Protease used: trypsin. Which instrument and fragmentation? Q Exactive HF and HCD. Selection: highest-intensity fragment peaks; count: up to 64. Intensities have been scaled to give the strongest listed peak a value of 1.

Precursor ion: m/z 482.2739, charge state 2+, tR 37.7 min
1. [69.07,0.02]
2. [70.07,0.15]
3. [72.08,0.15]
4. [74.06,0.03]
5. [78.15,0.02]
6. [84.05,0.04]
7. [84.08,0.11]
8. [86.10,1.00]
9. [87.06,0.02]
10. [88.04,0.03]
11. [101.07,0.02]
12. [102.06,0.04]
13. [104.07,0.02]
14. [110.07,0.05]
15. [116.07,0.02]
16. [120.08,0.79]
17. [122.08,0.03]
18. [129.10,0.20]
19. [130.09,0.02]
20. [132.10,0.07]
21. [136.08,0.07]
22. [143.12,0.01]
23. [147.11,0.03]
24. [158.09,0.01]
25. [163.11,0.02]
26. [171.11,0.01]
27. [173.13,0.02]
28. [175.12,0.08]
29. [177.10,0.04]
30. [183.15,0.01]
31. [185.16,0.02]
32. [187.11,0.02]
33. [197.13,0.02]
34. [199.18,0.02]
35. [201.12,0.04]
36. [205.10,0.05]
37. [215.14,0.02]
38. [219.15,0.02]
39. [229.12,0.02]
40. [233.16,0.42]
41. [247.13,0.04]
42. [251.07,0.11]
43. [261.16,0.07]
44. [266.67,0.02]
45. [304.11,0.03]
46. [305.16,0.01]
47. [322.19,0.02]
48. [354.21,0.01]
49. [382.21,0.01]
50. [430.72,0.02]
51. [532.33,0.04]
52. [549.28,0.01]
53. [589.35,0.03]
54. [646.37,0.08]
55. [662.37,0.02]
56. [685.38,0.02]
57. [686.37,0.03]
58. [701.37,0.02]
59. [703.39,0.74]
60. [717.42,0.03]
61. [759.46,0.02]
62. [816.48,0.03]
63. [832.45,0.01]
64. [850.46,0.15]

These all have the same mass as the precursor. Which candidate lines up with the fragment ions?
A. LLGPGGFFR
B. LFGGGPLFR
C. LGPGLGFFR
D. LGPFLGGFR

B, peptide LFGGGPLFR. b and y ions matched: 3 for A, 9 for B, 4 for C and 4 for D.

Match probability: 99%
Assigned peaks: 70.07 = imm. P, 86.10 = imm. L/I, 120.08 = imm. F, 158.09 = y1-17, 175.12 = y1, 177.10 = int. FG-28, 205.10 = int. FG, 233.16 = a2, 261.16 = b2, 266.67 = y4(2+), 305.16 = y2-17, 322.19 = y2, 532.33 = y4, 589.35 = y5, 646.37 = y6, 686.37 = y7-17, 703.39 = y7, 850.46 = y8